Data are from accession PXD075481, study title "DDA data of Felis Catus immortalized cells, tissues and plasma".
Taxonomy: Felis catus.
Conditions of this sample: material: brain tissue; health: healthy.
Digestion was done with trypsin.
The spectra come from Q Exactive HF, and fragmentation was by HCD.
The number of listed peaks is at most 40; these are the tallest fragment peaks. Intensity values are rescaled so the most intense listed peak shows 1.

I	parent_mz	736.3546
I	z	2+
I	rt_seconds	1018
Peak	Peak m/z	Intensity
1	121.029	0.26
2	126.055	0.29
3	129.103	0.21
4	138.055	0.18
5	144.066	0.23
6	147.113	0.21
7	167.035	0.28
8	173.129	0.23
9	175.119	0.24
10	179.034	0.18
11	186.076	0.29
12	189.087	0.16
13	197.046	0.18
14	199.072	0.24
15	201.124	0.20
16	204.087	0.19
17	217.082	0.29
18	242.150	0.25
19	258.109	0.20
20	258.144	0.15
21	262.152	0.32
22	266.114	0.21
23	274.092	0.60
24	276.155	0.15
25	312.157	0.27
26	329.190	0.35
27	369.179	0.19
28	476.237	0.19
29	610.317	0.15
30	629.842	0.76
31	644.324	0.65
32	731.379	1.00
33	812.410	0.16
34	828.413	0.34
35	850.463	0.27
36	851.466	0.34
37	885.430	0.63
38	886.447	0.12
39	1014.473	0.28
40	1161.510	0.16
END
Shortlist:
1. ESLQEGPSPAAEEK (confident)
PTMs: none; Formula: C61H98N16O26; Theoretical neutral mass: 1470.6838 Da; Precursor mass error: +7.4 ppm; Matched intensity: 34%; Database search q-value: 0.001; Source protein: Bcl-2 Bcl-2 homology region 1-3 domain-containing protein (BCL2L13, A0ABI7YY40); Protein positions: 418-431; Protein's organism: Felis catus; Measured neutral mass: 1470.695 Da; Order not fixed by the main ion series: E1-S2, L3-Q4, P7-S8, P9-A10, A11-E12
Marked peaks: y1-H2O 129.103 | y1 147.113 | a2 189.087 | b2-H2O 199.072 | b2 217.082 | y2-H2O 258.144 | y2 276.155 | b3-H2O 312.157 | int PAAE 369.179 | y4 476.237 | y6 644.324 | y8 828.413 | y9 885.430 | y10 1014.473